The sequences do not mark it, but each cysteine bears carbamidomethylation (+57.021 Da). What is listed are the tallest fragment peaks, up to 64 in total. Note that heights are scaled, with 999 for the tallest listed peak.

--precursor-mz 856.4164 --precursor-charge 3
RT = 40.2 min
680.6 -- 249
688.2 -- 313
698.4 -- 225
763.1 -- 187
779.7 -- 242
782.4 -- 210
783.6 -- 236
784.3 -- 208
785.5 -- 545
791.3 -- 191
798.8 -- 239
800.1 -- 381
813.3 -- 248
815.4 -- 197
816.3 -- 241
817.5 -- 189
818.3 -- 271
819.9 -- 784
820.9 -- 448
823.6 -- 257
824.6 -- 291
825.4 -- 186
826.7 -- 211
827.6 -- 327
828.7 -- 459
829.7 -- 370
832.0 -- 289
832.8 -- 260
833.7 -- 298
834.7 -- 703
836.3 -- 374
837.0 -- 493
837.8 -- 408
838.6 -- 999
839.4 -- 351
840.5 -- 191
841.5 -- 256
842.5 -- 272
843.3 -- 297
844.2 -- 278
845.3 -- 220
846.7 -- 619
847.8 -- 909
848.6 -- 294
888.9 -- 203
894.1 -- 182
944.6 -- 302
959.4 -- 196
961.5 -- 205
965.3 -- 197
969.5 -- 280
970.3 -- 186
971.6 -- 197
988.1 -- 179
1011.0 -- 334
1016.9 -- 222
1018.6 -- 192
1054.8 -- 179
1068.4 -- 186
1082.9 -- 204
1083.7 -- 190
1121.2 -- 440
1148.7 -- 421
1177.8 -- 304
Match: NVIGLQMGTNRGASQAGMTGYGMPR
ID confidence: 0.90
PTMs: none | Calculated mass: 2566.2203 Da | Mass error: +2.8 ppm | Intensity explained: 17% | Backbone bonds with an ion: 9 of 24 | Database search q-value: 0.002 | Observed mass: 2566.227 Da | Order not fixed by the main ion series: N1-V2, G4-T9, N10-A16, G20-Y21, G22-M23, P24-R25
Assignments:
800.1,b16^2
827.6,y16^2
828.7,b17^2
894.1,b18^2
944.6,b19^2
969.5,y9
970.3,y9+i
1054.8,b21^2
1121.2,y22^2
1148.7,b23^2
1177.8,y23^2

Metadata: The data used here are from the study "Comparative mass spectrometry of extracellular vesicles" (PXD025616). The study's record names Homo sapiens and Mus musculus. Sample conditions: treatment: ITGAV immunoprecipitation; extract: anti-ITGAV pull-down with streptavidin magnetic beads. Protein digestion was performed with trypsin. Fragmentation: CID; instrument: Orbitrap Fusion Lumos. MS2 resolution: low (0.5 m/z tolerance).